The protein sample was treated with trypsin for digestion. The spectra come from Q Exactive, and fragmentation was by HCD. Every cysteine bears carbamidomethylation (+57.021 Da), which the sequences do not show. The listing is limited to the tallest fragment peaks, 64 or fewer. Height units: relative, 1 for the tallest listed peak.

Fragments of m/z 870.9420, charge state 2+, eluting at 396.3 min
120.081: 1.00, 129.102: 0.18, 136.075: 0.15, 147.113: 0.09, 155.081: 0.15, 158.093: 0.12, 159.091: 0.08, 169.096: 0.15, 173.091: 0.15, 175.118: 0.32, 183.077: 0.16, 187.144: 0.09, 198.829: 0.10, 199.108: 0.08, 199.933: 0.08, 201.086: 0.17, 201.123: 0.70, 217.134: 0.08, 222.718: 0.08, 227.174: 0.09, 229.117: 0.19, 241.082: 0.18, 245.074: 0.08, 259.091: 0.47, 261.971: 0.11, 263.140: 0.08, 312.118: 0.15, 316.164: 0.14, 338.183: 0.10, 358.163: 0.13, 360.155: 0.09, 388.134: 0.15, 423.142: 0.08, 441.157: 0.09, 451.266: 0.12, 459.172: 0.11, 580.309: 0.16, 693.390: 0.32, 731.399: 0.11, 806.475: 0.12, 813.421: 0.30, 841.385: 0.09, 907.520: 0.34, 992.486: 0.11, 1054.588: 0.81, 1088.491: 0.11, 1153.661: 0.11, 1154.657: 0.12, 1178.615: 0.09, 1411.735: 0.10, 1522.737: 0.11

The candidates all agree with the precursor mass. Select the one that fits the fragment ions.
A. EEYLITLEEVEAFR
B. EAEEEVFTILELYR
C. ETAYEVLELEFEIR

B = EAEEEVFTILELYR. b and y ions matched: 3 for A, 12 for B and 1 for C.

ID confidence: near certain
Ion assignments: y1 (175.12) | y2 (338.18) | y3 (451.27) | y4 (580.31) | y5 (693.39) | y6 (806.48) | y7 (907.52) | y8 (1054.59) | y9 (1153.66) | y11 (1411.74) | b2 (201.09) | b4 (459.17) | y1-NH3 (158.09) | b2-H2O (183.08) | b3-H2O (312.12) | b4-H2O (441.16) | a2 (173.09) | internal EV-CO (201.12) | internal IL (227.17) | internal EV (229.12) | internal EE-H2O (241.08) | internal EE (259.09) | internal EEE (388.13) | imm. F (120.08) | imm. Y (136.08) | y9 isotope (1154.66)